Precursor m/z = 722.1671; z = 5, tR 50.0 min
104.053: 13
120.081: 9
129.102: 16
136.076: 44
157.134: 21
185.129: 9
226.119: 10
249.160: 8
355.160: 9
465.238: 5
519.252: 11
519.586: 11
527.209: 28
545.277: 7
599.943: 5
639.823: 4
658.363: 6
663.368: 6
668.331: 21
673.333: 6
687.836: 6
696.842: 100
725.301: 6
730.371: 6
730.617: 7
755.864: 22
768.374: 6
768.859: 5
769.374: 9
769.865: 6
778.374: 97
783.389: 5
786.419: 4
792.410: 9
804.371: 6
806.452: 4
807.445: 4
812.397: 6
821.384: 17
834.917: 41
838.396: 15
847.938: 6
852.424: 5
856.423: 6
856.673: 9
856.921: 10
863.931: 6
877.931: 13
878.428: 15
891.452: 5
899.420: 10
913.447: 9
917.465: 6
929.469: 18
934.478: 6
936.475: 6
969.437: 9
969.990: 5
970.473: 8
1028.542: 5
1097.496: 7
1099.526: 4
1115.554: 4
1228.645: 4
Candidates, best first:
* ALPQEGDPTLMQKIGDMILYGGSYVHETASKEK, probable, 90%
Modifications: none; Calculated mass: 3605.7746 Da; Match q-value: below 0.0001; Protein: Signal peptidase I (Amuc_1465, B2UL14); Position in protein: 154-186; Precursor neutral mass: 3605.799 Da; Residues the ladder does not order: A1-L2, P3-M17, S23-Y24, T28-K33
Peak annotations: imm M at 104.05, y1-H2O at 129.10, imm Y at 136.08, a2 at 157.13, b2 at 185.13, internal-PQ at 226.12, internal-PQE at 355.16, y8++ at 465.24, y14+++ at 519.25, y14+++ isotope at 519.59, internal-PQEGD at 527.21, y11++ at 639.82, y6 at 663.37, y12++ at 668.33, y13-H2O++ at 687.84, y13++ at 696.84, y14-H2O++ at 769.37, y14-NH3++ at 769.87, y14++ at 778.37, y7 at 792.41, y15++ at 834.92, y16++ at 891.45, b17++ at 913.45, y8 at 929.47, b18++ at 969.99, y9 at 1028.54

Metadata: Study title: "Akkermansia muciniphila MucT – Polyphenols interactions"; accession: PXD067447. The sample was taken from Akkermansia muciniphila ATCC BAA-835. Sample details: strain: MucT (ATCC BAA-835); material: cells; medium: basal medium; treatment: vehicle control; time: 12 h. Protease: trypsin. MS instrument: Orbitrap Exploris 480 | fragmentation: HCD.